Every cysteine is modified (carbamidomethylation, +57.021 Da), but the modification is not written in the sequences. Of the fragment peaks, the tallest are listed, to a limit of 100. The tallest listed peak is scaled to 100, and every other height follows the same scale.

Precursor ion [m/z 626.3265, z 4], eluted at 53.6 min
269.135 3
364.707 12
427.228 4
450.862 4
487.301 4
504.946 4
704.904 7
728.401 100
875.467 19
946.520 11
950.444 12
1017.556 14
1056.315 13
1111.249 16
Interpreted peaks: {"y4": 487.301, "y7 +PGS": 728.401, "y7^2": 364.707, "y8 +F": 875.467, "y9 +A": 946.520, "y10 +A": 1017.556}
Peptide candidates: {"ALGQEVATTVGLDETAAFPGSIQAR": "tentative, 60%", "other": "tentative, 40%"}

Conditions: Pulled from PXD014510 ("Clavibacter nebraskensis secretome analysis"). The sample analysed here came from Clavibacter nebraskensis NCPPB 2581. Secretomes of a highly aggressive and a weakly aggressive Clavibacter nebraskensis strain were compared after growth in host (corn) and non-host (tomato) xylem sap. The design crosses two strains with two xylem sap media, with biological replicates, analysed by bottom-up proteomics. Experimental condition: material: bacterial secretome; strain: DOAB232 (weakly aggressive); medium: tomato xylem sap (non-host). Digest: trypsin. The spectra were recorded on Q Exactive.